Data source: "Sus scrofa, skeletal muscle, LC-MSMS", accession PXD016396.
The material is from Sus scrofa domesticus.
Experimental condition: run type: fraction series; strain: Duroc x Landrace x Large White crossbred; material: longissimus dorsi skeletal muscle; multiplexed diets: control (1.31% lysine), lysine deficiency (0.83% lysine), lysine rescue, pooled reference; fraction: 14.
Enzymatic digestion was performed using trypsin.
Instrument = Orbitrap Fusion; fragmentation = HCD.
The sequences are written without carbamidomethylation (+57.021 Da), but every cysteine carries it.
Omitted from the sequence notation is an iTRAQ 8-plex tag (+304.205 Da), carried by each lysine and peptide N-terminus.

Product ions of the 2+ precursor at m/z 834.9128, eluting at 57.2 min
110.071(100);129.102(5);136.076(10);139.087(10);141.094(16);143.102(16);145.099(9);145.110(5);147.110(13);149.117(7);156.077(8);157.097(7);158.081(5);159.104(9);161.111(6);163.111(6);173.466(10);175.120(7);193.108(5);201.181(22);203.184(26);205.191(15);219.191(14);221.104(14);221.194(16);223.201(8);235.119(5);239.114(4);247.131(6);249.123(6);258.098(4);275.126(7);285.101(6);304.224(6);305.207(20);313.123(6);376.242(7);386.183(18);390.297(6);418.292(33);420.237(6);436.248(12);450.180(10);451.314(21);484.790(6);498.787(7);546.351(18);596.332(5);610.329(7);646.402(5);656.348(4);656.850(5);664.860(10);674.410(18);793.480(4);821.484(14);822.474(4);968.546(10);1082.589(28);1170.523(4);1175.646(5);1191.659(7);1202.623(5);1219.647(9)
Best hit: LQQFFNHHM(+15.99)F - 98%
Molecular formula: C71[13C]7H109N20[15N]O18S | Calculated monoisotopic mass: 1667.8185 Da | Error: -4.5 ppm | Bond coverage: 8 of 9 | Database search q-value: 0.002 | Observed mass: 1667.811 Da
Assignments: y2 = 313.123, y3 = 450.180, b1 = 418.292, b2 = 546.351, b3 = 674.410, b4 = 821.484, b5 = 968.546, b6 = 1082.589, b7 = 1219.647, b7^2 = 610.329, y2-64 = 249.123, y3-64 = 386.183, b7-17 = 1202.623, a1 = 390.297, a4 = 793.480, a7 = 1191.659, imm. H = 110.071